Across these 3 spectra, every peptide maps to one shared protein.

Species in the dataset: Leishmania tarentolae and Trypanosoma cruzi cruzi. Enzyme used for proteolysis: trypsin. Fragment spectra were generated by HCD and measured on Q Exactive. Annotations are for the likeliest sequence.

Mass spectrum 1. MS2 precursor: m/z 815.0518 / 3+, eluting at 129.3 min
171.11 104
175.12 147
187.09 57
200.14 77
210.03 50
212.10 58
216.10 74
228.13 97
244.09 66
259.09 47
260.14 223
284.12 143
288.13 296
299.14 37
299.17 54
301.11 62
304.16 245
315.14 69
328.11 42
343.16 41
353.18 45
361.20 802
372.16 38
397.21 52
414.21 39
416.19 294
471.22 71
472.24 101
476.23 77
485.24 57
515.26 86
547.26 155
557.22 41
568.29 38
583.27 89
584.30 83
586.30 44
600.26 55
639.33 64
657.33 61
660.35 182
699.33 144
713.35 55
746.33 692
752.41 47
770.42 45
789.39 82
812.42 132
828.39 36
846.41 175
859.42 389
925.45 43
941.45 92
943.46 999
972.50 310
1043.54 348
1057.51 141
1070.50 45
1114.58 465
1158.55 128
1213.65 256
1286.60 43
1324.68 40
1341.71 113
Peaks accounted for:
- 171.11: b2
- 175.12: y1
- 200.14: a3
- 212.10: int. NP
- 216.10: int. TN
- 228.13: b3
- 244.09: int. DQ
- 259.09: int. EE
- 284.12: int. PGE
- 301.11: int. GDQ
- 343.16: b4
- 361.20: y2
- 397.21: int. PGEL
- 471.22: b5
- 472.24: y8++
- 476.23: y3
- 547.26: y4
- 583.27: int. PGELAD
- 584.30: b6
- 660.35: y5
- 699.33: b7
- 789.39: y6
- 812.42: b8
- 846.41: y7
- 925.45: y8-H2O
- 941.45: b9
- 943.46: y8
- 1057.51: y9
- 1070.50: b10
- 1158.55: y10
- 1286.60: y12
Candidate peptides:
#1 VAGDQLDIEESGATNPGELADWR, 0.99

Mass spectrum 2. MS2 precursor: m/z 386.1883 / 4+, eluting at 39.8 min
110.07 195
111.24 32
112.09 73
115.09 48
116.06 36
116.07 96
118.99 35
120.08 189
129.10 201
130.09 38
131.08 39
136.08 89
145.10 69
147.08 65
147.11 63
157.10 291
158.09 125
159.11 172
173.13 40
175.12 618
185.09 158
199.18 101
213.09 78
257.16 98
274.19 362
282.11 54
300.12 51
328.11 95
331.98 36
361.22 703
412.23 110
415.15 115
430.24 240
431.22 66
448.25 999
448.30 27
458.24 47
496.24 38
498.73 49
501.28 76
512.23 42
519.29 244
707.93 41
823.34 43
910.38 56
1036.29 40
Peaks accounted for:
- 110.07: imm(H)
- 112.09: imm(R-NH3)
- 157.10: a2
- 158.09: y1-NH3
- 175.12: y1
- 185.09: b2
- 213.09: int. PD
- 257.16: y2-NH3
- 274.19: y2
- 282.11: b3-H2O
- 300.12: b3
- 328.11: int. PDD
- 361.22: y3
- 415.15: b4
- 430.24: y4-H2O
- 431.22: y4-NH3
- 448.25: y4
- 501.28: y5-H2O
- 512.23: b9++
- 519.29: y5
- 823.34: b7
- 910.38: b8
Candidate peptides:
#1 SPDDHRDSLASSVR, 0.99

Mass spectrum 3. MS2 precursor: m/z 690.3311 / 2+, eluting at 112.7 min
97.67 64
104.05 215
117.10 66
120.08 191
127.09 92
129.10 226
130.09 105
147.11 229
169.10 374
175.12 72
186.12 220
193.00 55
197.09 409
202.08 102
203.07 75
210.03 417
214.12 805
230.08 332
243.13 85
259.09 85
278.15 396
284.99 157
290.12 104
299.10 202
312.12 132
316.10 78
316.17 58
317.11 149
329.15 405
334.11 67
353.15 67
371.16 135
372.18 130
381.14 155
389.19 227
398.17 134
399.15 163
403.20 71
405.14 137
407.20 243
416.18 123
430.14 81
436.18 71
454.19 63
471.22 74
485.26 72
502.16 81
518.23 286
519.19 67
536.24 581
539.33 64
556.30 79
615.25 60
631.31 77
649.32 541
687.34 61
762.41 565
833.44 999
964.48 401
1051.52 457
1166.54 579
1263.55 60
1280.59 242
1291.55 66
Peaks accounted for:
- 104.05: imm(M)
- 129.10: y1-H2O
- 130.09: y1-NH3
- 147.11: y1
- 186.12: a2
- 197.09: b2-NH3
- 202.08: int. ND-CO
- 203.07: int. DS
- 214.12: b2
- 230.08: int. ND
- 243.13: int. IE
- 259.09: int. EE
- 278.15: y2
- 290.12: int. SMA
- 299.10: int. NDS-H2O
- 312.12: b3-NH3
- 316.10: int. DSM-H2O
- 316.17: int. MAL
- 317.11: int. NDS
- 329.15: b3
- 334.11: int. DSM
- 372.18: int. IEE
- 389.19: y3-H2O
- 398.17: b4-H2O
- 399.15: b4-NH3
- 403.20: int. SMAL
- 405.14: int. DSMA
- 407.20: y3
- 416.18: b4
- 485.26: int. LIEE
- 518.23: y4-H2O
- 536.24: y4
- 631.31: y5-H2O
- 649.32: y5
- 762.41: y6
- 833.44: y7
- 964.48: y8
- 1051.52: y9
- 1166.54: y10
- 1263.55: y11-NH3
- 1280.59: y11
Candidate peptides:
#1 VNDSMALIEEMK, 0.99

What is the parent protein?
Pentacotripeptide-repeat region of PRORP domain-containing protein (LtaPh_2017200, A0A640KET7, Leishmania tarentolae).

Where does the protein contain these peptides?
VNDSMALIEEMK (255-266), VAGDQLDIEESGATNPGELADWR (813-835), SPDDHRDSLASSVR (958-971).

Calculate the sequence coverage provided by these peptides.
They cover 49 of 1018 residues (5%).